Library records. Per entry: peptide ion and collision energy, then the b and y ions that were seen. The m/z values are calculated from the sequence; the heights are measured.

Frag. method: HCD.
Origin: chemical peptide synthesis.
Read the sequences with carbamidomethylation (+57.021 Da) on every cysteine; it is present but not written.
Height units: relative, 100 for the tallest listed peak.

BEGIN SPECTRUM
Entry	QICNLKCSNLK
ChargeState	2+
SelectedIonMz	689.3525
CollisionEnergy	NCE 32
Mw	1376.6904
| Ion m/z | Relative | ion |
| :-: | :-: | :-: |
| 147.113 | 39 | y1+ |
| 242.150 | 24 | b2+ |
| 260.197 | 28 | y2+ |
| 461.272 | 20 | y4+ |
| 568.781 | 50 | y9++ |
| 621.302 | 51 | y5+ |
| 625.323 | 28 | y10++ |
| 749.397 | 60 | y6+ |
| 862.482 | 30 | y7+ |
| 976.524 | 27 | y8+ |
| 1118.508 | 16 | b9+ |
| 1136.555 | 100 | y9+ |
END SPECTRUM

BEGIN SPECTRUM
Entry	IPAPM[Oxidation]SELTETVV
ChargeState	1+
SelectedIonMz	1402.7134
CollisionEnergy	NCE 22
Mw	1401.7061
| Ion m/z | Relative | ion |
| :-: | :-: | :-: |
| 742.344 | 21 | b7+ |
| 855.428 | 22 | b8+ |
| 956.476 | 15 | b9+ |
| 1085.518 | 41 | b10+ |
| 1121.539 | 31 | y10+ |
| 1186.566 | 38 | b11+ |
| 1192.577 | 7 | y11+ |
| 1285.634 | 100 | b12+ |
| 1289.629 | 10 | y12+ |
END SPECTRUM

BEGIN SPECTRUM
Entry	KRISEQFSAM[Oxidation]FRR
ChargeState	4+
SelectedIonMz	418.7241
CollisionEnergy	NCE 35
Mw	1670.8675
| Ion m/z | Relative | ion |
| :-: | :-: | :-: |
| 175.119 | 57 | y1+ |
| 239.648 | 7 | y3++ |
| 285.203 | 9 | b2+ |
| 307.685 | 16 | b5++ |
| 313.166 | 4 | y4++ |
| 326.179 | 10 | b8+++ |
| 348.684 | 15 | y5++ |
| 371.714 | 4 | b6++ |
| 392.200 | 100 | y6++ |
| 465.734 | 78 | y7++ |
| 478.288 | 5 | y3+ |
| 485.319 | 7 | b4+ |
| 488.764 | 13 | b8++ |
| 515.265 | 7 | y12+++ |
| 529.764 | 16 | y8++ |
| 594.285 | 7 | y9++ |
| 614.362 | 40 | b5+ |
| 742.421 | 12 | b6+ |
END SPECTRUM

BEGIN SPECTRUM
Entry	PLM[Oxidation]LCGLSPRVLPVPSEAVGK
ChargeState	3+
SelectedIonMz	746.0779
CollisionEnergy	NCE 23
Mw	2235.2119
| Ion m/z | Relative | ion |
| :-: | :-: | :-: |
| 147.113 | 6 | y1+ |
| 204.134 | 26 | y2+ |
| 211.144 | 50 | b2+ |
| 303.203 | 8 | y3+ |
| 344.187 | 2 | y7++ |
| 358.180 | 63 | b3+ |
| 374.240 | 7 | y4+ |
| 442.248 | 7 | y9++ |
| 471.264 | 22 | b4+ |
| 498.790 | 2 | y10++ |
| 571.296 | 3 | b10++ |
| 620.831 | 8 | b11++ |
| 631.294 | 13 | b5+ |
| 674.901 | 27 | y13++ |
| 677.373 | 49 | b12++ |
| 687.367 | 18 | y7+ |
| 718.417 | 58 | y14++ |
| 725.899 | 4 | b13++ |
| 774.959 | 7 | y15++ |
| 775.433 | 29 | b14++ |
| 801.400 | 14 | b7+ |
| 803.470 | 51 | y16++ |
| 867.476 | 2 | b16++ |
| 883.485 | 94 | y17++ |
| 883.488 | 94 | y9+ |
| 888.432 | 12 | b8+ |
| 931.997 | 6 | b17++ |
| 940.027 | 74 | y18++ |
| 967.516 | 16 | b18++ |
| 996.572 | 4 | y10+ |
| 1013.545 | 100 | y19++ |
| 1017.050 | 10 | b19++ |
| 1070.087 | 15 | y20++ |
| 1353.738 | 2 | b12+ |
| 1549.859 | 2 | b14+ |
END SPECTRUM

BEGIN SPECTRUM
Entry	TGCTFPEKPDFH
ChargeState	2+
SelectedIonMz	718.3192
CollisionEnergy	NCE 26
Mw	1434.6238
| Ion m/z | Relative | ion |
| :-: | :-: | :-: |
| 156.077 | 22 | y1+ |
| 159.076 | 3 | b2+ |
| 303.145 | 30 | y2+ |
| 319.107 | 11 | b3+ |
| 420.155 | 6 | b4+ |
| 508.745 | 3 | y8++ |
| 515.225 | 23 | y4+ |
| 567.223 | 12 | b5+ |
| 639.285 | 15 | y10++ |
| 643.320 | 8 | y5+ |
| 667.795 | 9 | y11++ |
| 772.362 | 4 | y6+ |
| 869.415 | 100 | y7+ |
| 1016.484 | 22 | y8+ |
| 1117.531 | 16 | y9+ |
| 1133.493 | 23 | b10+ |
| 1280.562 | 13 | b11+ |
END SPECTRUM

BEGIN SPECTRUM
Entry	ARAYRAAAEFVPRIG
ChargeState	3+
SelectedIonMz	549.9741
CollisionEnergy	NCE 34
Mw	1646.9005
| Ion m/z | Relative | ion |
| :-: | :-: | :-: |
| 189.123 | 12 | y2+ |
| 221.642 | 9 | y4++ |
| 228.146 | 8 | b2+ |
| 299.183 | 3 | b3+ |
| 309.677 | 28 | b5++ |
| 345.224 | 3 | y3+ |
| 380.714 | 9 | b7++ |
| 416.233 | 5 | b8++ |
| 442.277 | 100 | y4+ |
| 462.246 | 5 | b4+ |
| 480.754 | 56 | b9++ |
| 541.346 | 40 | y5+ |
| 554.288 | 59 | b10++ |
| 603.823 | 100 | b11++ |
| 652.349 | 5 | b12++ |
| 675.370 | 15 | y12++ |
| 688.414 | 68 | y6+ |
| 710.888 | 85 | y13++ |
| 817.457 | 26 | y7+ |
| 888.494 | 19 | y8+ |
| 959.531 | 9 | y9+ |
| 1030.568 | 9 | y10+ |
END SPECTRUM

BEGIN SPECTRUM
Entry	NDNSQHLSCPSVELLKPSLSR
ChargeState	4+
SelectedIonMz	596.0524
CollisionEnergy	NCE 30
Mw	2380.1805
| Ion m/z | Relative | ion |
| :-: | :-: | :-: |
| 175.119 | 4 | y1+ |
| 230.077 | 20 | b2+ |
| 280.164 | 8 | y5++ |
| 344.120 | 4 | b3+ |
| 344.211 | 7 | y6++ |
| 348.638 | 3 | b6++ |
| 400.753 | 4 | y7++ |
| 442.598 | 27 | y12+++ |
| 457.295 | 8 | y8++ |
| 495.941 | 3 | y13+++ |
| 521.816 | 19 | y9++ |
| 559.320 | 74 | y5+ |
| 571.351 | 14 | y10++ |
| 608.333 | 13 | y16+++ |
| 614.867 | 15 | y11++ |
| 651.019 | 3 | y17+++ |
| 663.393 | 100 | y12++ |
| 680.030 | 17 | y18+++ |
| 687.415 | 21 | y6+ |
| 707.353 | 5 | b19+++ |
| 718.044 | 38 | y19+++ |
| 736.364 | 3 | b20+++ |
| 743.408 | 15 | y13++ |
| 756.386 | 35 | y20+++ |
| 786.924 | 27 | y14++ |
| 800.499 | 14 | y7+ |
| 843.466 | 16 | y15++ |
| 911.996 | 7 | y16++ |
| 1042.625 | 7 | y9+ |
| 1056.416 | 4 | b9+ |
END SPECTRUM

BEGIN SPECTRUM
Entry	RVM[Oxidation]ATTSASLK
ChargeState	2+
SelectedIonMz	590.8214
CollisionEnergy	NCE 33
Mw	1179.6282
| Ion m/z | Relative | ion |
| :-: | :-: | :-: |
| 147.113 | 100 | y1+ |
| 256.177 | 1 | b2+ |
| 260.197 | 48 | y2+ |
| 288.152 | 4 | b5++ |
| 347.229 | 30 | y3+ |
| 382.192 | 3 | b7++ |
| 403.212 | 2 | b3+ |
| 417.711 | 3 | b8++ |
| 418.266 | 8 | y4+ |
| 461.227 | 9 | b9++ |
| 474.249 | 3 | b4+ |
| 505.298 | 6 | y5+ |
| 575.297 | 8 | b5+ |
| 606.346 | 5 | y6+ |
| 676.345 | 20 | b6+ |
| 707.393 | 3 | y7+ |
| 763.377 | 21 | b7+ |
| 778.430 | 4 | y8+ |
| 834.414 | 43 | b8+ |
| 921.446 | 83 | b9+ |
| 1024.534 | 1 | y10+ |
| 1034.530 | 35 | b10+ |
END SPECTRUM